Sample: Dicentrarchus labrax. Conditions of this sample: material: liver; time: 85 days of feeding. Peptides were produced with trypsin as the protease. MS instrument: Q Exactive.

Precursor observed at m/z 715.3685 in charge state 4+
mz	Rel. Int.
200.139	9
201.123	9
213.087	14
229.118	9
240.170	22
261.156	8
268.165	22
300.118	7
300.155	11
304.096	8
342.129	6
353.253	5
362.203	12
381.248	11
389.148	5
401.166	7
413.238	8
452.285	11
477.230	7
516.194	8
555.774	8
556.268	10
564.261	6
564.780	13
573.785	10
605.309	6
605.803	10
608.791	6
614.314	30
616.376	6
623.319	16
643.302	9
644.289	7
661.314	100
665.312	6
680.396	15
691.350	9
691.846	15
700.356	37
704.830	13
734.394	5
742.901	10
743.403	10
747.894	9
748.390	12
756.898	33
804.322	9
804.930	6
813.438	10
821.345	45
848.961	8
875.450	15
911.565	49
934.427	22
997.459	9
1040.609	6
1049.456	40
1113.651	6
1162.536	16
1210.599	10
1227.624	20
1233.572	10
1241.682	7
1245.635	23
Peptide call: QVASHAGLHSASVPGILALDLC[Carbamidomethyl]PSDTNK
Confidence: very high, 99%
Alternatives: none
Chemical formula: C122H200N36O41S | Theoretical neutral mass: 2857.4392 Da | Precursor mass error: +2.0 ppm | Matched intensity: 71% | Protein's organism: Dicentrarchus labrax | Measured neutral mass: 2857.445 Da | Order not fixed by the main ion series: Q1-S12, P14-G15, N27-K28
Peak annotations:
261.16	y2
362.20	y3
477.23	y4
564.26	y5
661.31	y6
821.35	y7
934.43	y8
1049.46	y9
1162.54	y10
1233.57	y11
573.79	b12^2+
1245.64	b13
623.32	b13^2+
700.36	b15^2+
756.90	b16^2+
813.44	b17^2+
848.96	b18^2+
643.30	y6-18
644.29	y6-17
804.32	y7-17
564.78	b12-18^2+
1227.62	b13-18
614.31	b13-18^2+
691.35	b15-18^2+
691.85	b15-17^2+
747.89	b16-18^2+
748.39	b16-17^2+
804.93	b17-17^2+
200.14	a2
201.12	LD-28 internal
229.12	LD internal
268.17	PGI internal
300.12	PSD internal
300.16	ALD internal
381.25	PGIL internal
389.15	DLC[Carbamidomethyl] internal
401.17	PSDT internal
413.24	LALD internal
452.29	PGILA internal